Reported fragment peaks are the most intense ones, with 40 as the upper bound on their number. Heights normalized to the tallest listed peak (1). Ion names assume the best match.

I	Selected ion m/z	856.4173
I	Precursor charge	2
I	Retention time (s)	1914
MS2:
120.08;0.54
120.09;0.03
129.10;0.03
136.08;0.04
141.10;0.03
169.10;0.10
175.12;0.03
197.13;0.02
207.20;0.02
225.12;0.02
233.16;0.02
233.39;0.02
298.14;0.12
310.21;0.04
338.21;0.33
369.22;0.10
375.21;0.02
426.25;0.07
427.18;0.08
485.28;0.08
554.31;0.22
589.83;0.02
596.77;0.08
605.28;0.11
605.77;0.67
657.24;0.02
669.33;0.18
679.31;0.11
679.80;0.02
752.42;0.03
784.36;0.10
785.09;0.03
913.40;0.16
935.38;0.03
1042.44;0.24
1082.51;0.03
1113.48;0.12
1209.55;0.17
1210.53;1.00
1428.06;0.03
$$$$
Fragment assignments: y1 +R at 175.12 | y3 +PP at 369.22 | y4 +G at 426.25 | y6 +GA at 554.31 | y7 +N(deam) at 669.33 | y8 +D at 784.36 | y9 +E at 913.40 | y10 +E at 1042.44 | y11 +A at 1113.48 | y12 +P at 1210.53 | y12²⁺ at 605.77 | y13²⁺ +F at 679.31 | y12-H2O²⁺ at 596.77 | b2-NH3 at 225.12 | b3-NH3 at 338.21 | b4-NH3 at 485.28 | PA-CO internal at 141.10 | PA internal at 169.10 | PAE internal at 298.14 | PAEE internal at 427.18 | PAEEDN(deam) internal at 657.24 | imm(F) at 120.08
Candidate peptides:
1. QLLFPAEEDN(deam)GAGPPR, confident, 99%
Mods: deamidation on N10
Calculated monoisotopic mass: 1710.8213 Da
Mass error: -0.7 ppm
Organism: Homo sapiens
Neutral mass: 1710.820 Da
Residues whose order the peaks leave open: Q1-L3, G11-A12

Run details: Organism(s): Homo sapiens. Conditions of this sample: run type: fraction series; strain: MHCC97H; material: cells; health: hepatocellular carcinoma; method: Q Exactive, data-dependent LC-MS/MS; fraction: fraction 24. Note that fragmentation was by HCD.